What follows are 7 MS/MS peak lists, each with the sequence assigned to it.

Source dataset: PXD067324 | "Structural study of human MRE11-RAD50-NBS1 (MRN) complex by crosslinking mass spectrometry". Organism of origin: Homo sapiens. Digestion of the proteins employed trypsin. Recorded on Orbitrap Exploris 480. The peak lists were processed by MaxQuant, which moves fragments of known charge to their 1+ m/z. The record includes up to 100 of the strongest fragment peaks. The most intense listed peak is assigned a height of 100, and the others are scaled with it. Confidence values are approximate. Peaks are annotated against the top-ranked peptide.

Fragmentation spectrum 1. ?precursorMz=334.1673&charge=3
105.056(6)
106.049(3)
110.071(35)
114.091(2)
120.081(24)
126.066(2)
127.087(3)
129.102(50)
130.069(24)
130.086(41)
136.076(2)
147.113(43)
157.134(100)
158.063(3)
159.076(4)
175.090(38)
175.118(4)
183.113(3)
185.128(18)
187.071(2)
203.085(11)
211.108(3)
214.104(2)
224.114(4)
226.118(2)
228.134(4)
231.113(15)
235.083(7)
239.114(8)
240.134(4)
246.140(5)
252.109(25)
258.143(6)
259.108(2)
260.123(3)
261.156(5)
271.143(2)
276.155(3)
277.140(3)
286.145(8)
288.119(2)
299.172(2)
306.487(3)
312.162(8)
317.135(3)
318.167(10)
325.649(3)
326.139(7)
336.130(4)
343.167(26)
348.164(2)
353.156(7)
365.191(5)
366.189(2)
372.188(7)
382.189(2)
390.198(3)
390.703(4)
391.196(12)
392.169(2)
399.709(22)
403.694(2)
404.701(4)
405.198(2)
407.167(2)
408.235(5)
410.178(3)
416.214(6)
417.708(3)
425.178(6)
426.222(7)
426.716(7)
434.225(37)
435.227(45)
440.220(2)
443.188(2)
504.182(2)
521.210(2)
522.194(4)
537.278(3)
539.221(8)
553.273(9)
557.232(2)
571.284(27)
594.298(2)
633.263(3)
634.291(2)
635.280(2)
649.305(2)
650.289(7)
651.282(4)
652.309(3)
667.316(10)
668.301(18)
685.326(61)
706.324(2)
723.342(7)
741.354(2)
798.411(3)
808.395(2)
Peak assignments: 147.113 (y1+ +K) | 276.155 (y2+ +E) | 434.225 (y4+ +TG) | 571.284 (y5+ +H) | 286.145 (y5++) | 685.326 (y6+ +N) | 343.167 (y6++) | 798.411 (y7+ +I) | 399.709 (y7++) | 435.227 (y8++ +A) | 203.085 (b2+ +MA) | 129.102 (y1-H2O+) | 130.086 (y1-NH3+) | 258.143 (y2-H2O+) | 130.069 (y2-NH3++) | 416.214 (y4-H2O+) | 553.273 (y5-H2O+) | 277.140 (y5-H2O++) | 667.316 (y6-H2O+) | 668.301 (y6-NH3+) | 390.703 (y7-H2O++) | 391.196 (y7-NH3++) | 426.222 (y8-H2O++) | 426.716 (y8-NH3++) | 175.090 (a2+) | 157.134 (int AI-CO) | 159.076 (int TG) | 185.128 (int AI) | 187.071 (int GE) | 224.114 (int NH-CO) | 228.134 (int IN) | 239.114 (int HT) | 252.109 (int NH) | 288.119 (int TGE) | 299.172 (int AIN) | 353.156 (int NHT) | 365.191 (int INH) | 410.178 (int NHTG) | 425.178 (int HTGE) | 110.071 (immonium H)
Leading candidate: MAINHTGEK (prob. 0.99)
Precursor error: -0.7 ppm
Protein: Serine-protein kinase ATM (ATM, Q13315)

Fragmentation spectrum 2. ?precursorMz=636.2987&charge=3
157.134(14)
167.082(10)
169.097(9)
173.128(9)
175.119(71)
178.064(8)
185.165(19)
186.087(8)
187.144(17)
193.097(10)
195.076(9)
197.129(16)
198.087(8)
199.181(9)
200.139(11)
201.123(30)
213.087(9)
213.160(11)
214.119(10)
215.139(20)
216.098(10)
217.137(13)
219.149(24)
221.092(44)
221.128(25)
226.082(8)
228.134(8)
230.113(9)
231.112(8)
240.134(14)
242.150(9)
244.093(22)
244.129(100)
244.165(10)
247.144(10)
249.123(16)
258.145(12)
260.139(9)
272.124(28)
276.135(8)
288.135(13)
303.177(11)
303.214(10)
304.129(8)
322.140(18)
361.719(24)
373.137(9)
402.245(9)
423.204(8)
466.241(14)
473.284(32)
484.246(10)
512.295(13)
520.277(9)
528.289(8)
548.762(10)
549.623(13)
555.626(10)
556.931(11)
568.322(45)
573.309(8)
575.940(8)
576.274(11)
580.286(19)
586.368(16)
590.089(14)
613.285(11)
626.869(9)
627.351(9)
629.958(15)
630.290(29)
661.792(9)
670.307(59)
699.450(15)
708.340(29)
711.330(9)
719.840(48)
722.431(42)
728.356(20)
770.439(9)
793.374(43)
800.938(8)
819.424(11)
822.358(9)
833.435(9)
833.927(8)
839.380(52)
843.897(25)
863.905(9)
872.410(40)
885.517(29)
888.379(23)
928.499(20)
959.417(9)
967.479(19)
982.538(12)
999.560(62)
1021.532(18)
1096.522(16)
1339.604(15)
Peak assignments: 175.119 (y1+ +R) | 466.241 (y4+ +GFS) | 580.286 (y5+ +N) | 708.340 (y6+ +Q) | 839.380 (y7+ +M) | 967.479 (y8+ +K) | 484.246 (y8++) | 1096.522 (y9+ +E) | 548.762 (y9++) | 613.285 (y10++ +E) | 1339.604 (y11+ +N) | 670.307 (y11++) | 719.840 (y12++ +V) | 793.374 (y13++ +F) | 843.897 (y14++ +T) | 872.410 (y15++ +G) | 221.092 (b2+ +YG) | 322.140 (b3+ +T) | 822.358 (y7-NH3+) | 661.792 (y11-NH3++) | 711.330 (y12-NH3++) | 304.129 (b3-H2O+) | 193.097 (a2+) | 630.290 (parent-H2O+++) | 373.137 (int NEE)
Leading candidate: YGTFVNEEKMQNGFSR (prob. 0.99)
Precursor error: +3.3 ppm
Protein: Nibrin (NBN, O60934)

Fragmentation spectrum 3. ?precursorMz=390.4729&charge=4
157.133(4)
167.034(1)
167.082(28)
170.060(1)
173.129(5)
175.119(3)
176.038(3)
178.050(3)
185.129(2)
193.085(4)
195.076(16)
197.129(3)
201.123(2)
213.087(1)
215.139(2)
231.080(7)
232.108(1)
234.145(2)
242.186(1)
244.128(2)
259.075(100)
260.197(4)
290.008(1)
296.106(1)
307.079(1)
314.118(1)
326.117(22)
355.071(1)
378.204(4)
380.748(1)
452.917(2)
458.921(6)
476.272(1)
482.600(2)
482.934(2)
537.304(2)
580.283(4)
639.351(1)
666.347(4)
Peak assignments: 260.197 (y2+ +LK) | 476.272 (y4+ +SE) | 639.351 (y11++) | 458.921 (y12+++ +P) | 482.600 (y13+++ +A) | 185.129 (b2+ +LA) | 242.186 (y2-H2O+) | 157.133 (a2+) | 482.934 (y13+++ 13C)
Leading candidate: LAPDKLKSTESELK (prob. 0.90)
Precursor error: +0.7 ppm
Protein: DNA repair protein RAD50 (RAD50, Q92878)

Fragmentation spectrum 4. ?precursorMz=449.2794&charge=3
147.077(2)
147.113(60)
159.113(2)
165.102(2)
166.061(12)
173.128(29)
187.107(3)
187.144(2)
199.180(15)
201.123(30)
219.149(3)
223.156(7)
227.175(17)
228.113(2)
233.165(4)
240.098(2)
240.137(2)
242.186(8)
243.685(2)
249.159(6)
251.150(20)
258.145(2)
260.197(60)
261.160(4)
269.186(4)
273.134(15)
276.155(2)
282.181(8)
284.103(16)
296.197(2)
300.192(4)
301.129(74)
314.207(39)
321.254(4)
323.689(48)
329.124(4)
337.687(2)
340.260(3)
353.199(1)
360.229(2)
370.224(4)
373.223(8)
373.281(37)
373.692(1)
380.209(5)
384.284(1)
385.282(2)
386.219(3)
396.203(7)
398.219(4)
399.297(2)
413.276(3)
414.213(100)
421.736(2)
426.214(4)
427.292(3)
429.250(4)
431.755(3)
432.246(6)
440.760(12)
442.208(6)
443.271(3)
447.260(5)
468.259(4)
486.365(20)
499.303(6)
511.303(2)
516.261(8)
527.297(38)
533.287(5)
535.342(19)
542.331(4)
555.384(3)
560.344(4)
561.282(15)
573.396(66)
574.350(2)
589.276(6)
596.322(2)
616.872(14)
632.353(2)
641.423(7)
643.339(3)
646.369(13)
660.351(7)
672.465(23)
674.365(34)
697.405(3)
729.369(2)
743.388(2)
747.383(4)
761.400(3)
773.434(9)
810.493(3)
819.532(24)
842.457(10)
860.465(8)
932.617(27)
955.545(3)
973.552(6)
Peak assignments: 147.113 (y1+ +K) | 260.197 (y2+ +L) | 373.281 (y3+ +L) | 187.144 (y3++) | 486.365 (y4+ +L) | 243.685 (y4++) | 573.396 (y5+ +S) | 672.465 (y6+ +V) | 819.532 (y7+ +F) | 932.617 (y8+ +L) | 535.342 (y9++ +H) | 616.872 (y10++ +Y) | 414.213 (b3+ +IYH) | 527.297 (b4+ +L) | 674.365 (b5+ +F) | 337.687 (b5++) | 773.434 (b6+ +V) | 860.465 (b7+ +S) | 973.552 (b8+ +L) | 242.186 (y2-H2O+) | 555.384 (y5-H2O+) | 396.203 (b3-H2O+) | 842.457 (b7-H2O+) | 421.736 (b7-H2O++) | 955.545 (b8-H2O+) | 249.159 (a2+) | 386.219 (a3+) | 499.303 (a4+) | 646.369 (a5+) | 443.271 (parent-H2O+++) | 159.113 (int VS-CO) | 173.128 (int SL-CO) | 187.107 (int VS) | 199.180 (int LL-CO) | 201.123 (int SL) | 223.156 (int HL-CO) | 227.175 (int LL) | 233.165 (int LF-CO) | 251.150 (int HL) | 261.160 (int LF) | 273.134 (int YH-CO) | 282.181 (int VSL-H2O) | 296.197 (int SLL-H2O) | 300.192 (int VSL) | 301.129 (int YH) | 314.207 (int SLL) | 340.260 (int LLL) | 360.229 (int LFV) | 398.219 (int HLF) | 413.276 (int VSLL) | 427.292 (int SLLL) | 447.260 (int LFVS) | 561.282 (int YHLF)
Leading candidate: IYHLFVSLLLK (prob. 0.99)
Precursor error: -0.4 ppm
Protein: Serine-protein kinase ATM (ATM, Q13315)

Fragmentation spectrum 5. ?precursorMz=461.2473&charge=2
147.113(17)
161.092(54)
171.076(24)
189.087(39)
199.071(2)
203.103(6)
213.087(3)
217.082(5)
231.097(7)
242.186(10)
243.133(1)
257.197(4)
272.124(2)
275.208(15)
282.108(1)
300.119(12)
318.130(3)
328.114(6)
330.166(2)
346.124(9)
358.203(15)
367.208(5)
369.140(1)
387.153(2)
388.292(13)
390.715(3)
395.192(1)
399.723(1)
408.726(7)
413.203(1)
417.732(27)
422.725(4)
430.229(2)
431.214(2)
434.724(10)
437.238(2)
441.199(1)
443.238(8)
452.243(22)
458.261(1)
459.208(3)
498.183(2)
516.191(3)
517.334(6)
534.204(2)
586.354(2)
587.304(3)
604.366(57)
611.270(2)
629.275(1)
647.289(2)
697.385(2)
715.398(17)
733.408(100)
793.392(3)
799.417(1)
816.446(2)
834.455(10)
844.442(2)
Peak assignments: 147.113 (y1+ +K) | 275.208 (y2+ +K) | 388.292 (y3+ +L) | 517.334 (y4+ +E) | 604.366 (y5+ +S) | 733.408 (y6+ +E) | 367.208 (y6++) | 834.455 (y7+ +T) | 417.732 (y7++) | 189.087 (b2+ +ST) | 318.130 (b3+ +E) | 534.204 (b5+ +SE) | 647.289 (b6+ +L) | 257.197 (y2-H2O+) | 586.354 (y5-H2O+) | 715.398 (y6-H2O+) | 358.203 (y6-H2O++) | 816.446 (y7-H2O+) | 408.726 (y7-H2O++) | 171.076 (b2-H2O+) | 300.119 (b3-H2O+) | 387.153 (b4-H2O+) | 516.191 (b5-H2O+) | 629.275 (b6-H2O+) | 161.092 (a2+) | 452.243 (parent-H2O++) | 199.071 (int ES-H2O) | 203.103 (int TE-CO) | 213.087 (int TE-H2O) | 217.082 (int ES) | 231.097 (int TE) | 242.186 (int LK) | 243.133 (int EL) | 328.114 (int ESE-H2O) | 330.166 (int SEL) | 346.124 (int ESE) | 458.261 (int SELK) | 459.208 (int ESEL)
Leading candidate: STESELKK (prob. 0.99)
Precursor error: -1.5 ppm
Protein: DNA repair protein RAD50 (RAD50, Q92878)

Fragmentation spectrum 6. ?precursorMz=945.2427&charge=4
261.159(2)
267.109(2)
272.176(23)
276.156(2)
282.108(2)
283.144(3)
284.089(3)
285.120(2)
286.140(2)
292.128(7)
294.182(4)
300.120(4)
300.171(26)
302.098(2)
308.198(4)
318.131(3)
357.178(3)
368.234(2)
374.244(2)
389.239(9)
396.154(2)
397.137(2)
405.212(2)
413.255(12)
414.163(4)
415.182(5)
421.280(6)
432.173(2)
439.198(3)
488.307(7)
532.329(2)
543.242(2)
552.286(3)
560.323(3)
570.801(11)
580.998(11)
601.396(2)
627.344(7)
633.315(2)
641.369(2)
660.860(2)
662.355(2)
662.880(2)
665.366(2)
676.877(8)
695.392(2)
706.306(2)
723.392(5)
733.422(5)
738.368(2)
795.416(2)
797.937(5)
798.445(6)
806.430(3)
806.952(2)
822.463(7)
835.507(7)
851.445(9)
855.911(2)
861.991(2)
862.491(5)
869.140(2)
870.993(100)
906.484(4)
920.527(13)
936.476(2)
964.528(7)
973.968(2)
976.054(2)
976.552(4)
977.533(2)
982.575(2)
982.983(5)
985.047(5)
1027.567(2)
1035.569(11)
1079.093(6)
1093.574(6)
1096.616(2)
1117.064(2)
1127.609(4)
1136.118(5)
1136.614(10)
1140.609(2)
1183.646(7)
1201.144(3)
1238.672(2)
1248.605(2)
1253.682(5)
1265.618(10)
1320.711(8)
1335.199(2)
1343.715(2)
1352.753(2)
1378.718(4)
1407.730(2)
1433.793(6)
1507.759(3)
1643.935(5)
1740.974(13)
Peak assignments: 276.156 (y2+ +EK) | 389.239 (y3+ +L) | 488.307 (y4+ +V) | 601.396 (y5+ +L) | 835.507 (y7+ +PH) | 982.575 (y8+ +F) | 1096.616 (y9+ +N) | 1183.646 (y10+ +S) | 1320.711 (y11+ +H) | 660.860 (y11++) | 1433.793 (y12+ +L) | 1643.935 (y14+ +PI) | 822.463 (y14++) | 1740.974 (y15+ +P) | 870.993 (y15++) | 580.998 (y15+++) | 920.527 (y16++ +V) | 985.047 (y17++ +E) | 1035.569 (y18++ +T) | 1079.093 (y19++ +S) | 1136.118 (y20++ +N) | 1407.730 (y25++) | 300.171 (b2+ +WL) | 413.255 (b3+ +L) | 560.323 (b4+ +F) | 723.392 (b5+ +Y) | 851.445 (b6+ +Q) | 964.528 (b7+ +L) | 1093.574 (b8+ +E) | 1265.618 (b10+ +GD) | 1378.718 (b11+ +L) | 1507.759 (b12+ +E) | 861.991 (y15-H2O++) | 862.491 (y15-NH3++) | 976.054 (y17-H2O++) | 976.552 (y17-NH3++) | 1127.609 (y20-NH3++) | 1248.605 (b10-NH3+) | 272.176 (a2+) | 532.329 (a4+) | 695.392 (a5+) | 261.159 (int LF) | 284.089 (int EGD-H2O) | 286.140 (int GDL) | 292.128 (int YQ) | 294.182 (int VPP) | 300.120 (int STE-H2O) | 302.098 (int EGD) | 308.198 (int PPI) | 318.131 (int STE) | 357.178 (int LEN) | 374.244 (int LLF) | 405.212 (int YQL) | 415.182 (int LEGD) | 421.280 (int PPIL) | 432.173 (int ENST) | 439.198 (int FYQ) | 552.286 (int LFYQ) | 1136.614 (y20++ 13C)
Leading candidate: WLLFYQLEGDLENSTEVPPILHSNFPHLVLEK (prob. 0.99)
Precursor error: -1.0 ppm
Protein: Serine-protein kinase ATM (ATM, Q13315)

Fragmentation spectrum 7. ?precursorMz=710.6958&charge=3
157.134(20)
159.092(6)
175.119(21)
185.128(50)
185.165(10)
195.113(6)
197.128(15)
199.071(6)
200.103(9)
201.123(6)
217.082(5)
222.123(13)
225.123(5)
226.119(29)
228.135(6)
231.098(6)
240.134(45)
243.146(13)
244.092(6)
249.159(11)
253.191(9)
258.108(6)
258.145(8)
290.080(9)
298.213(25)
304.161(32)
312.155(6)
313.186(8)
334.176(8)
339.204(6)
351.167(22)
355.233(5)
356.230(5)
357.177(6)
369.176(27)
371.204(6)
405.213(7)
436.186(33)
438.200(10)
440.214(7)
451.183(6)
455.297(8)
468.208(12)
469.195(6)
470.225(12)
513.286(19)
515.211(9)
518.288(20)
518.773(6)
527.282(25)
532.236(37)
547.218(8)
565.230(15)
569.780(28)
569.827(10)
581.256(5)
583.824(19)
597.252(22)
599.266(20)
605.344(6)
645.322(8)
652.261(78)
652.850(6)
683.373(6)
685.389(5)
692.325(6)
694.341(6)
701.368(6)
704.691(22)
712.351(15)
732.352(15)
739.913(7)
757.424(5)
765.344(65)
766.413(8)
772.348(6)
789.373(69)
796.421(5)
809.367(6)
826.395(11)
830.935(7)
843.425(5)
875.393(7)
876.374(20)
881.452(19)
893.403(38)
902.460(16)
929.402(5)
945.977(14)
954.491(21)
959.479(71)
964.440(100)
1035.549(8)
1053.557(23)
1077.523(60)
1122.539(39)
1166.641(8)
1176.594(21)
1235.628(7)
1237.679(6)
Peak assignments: 436.186 (y3+ +C[+57.0215]EK) | 565.230 (y4+ +E) | 652.261 (y5+ +S) | 765.344 (y6+ +L) | 893.403 (y7+ +Q) | 964.440 (y8+ +A) | 1077.523 (y9+ +I) | 1176.594 (y10+ +V) | 652.850 (y11++ +K) | 766.413 (y13++ +LN) | 830.935 (y14++ +E) | 881.452 (y15++ +T) | 945.977 (y16++ +E) | 240.134 (b2+ +[-17.0265]-QK) | 369.176 (b3+ +E) | 470.225 (b4+ +T) | 599.266 (b5+ +E) | 712.351 (b6+ +L) | 826.395 (b7+ +N) | 954.491 (b8+ +K) | 1053.557 (b9+ +V) | 527.282 (b9++) | 1166.641 (b10+ +I) | 583.824 (b10++) | 1237.679 (b11+ +A) | 683.373 (b12++ +Q) | 739.913 (b13++ +L) | 258.145 (y2-H2O+) | 547.218 (y4-H2O+) | 875.393 (y7-H2O+) | 876.374 (y7-NH3+) | 438.200 (y7-H2O++) | 222.123 (b2-H2O+) | 351.167 (b3-H2O+) | 581.256 (b5-H2O+) | 694.341 (b6-H2O+) | 809.367 (b7-NH3+) | 1035.549 (b9-H2O+) | 518.773 (b9-NH3++) | 704.691 (parent-H2O+++) | 157.134 (int IA-CO) | 185.128 (int IA) | 199.071 (int SE-H2O) | 200.103 (int AQ) | 201.123 (int LS) | 217.082 (int SE) | 228.135 (int LN) | 231.098 (int ET) | 243.146 (int NK) | 290.080 (int EC[+57.0215]) | 313.186 (int IAQ) | 356.230 (int LNK) | 357.177 (int ELN) | 455.297 (int LNKV)
Leading candidate: [-17.0265]-QKETELNKVIAQLSEC[+57.0215]EK (prob. 0.99)
Precursor error: -0.9 ppm
Protein: DNA repair protein RAD50 (RAD50, Q92878)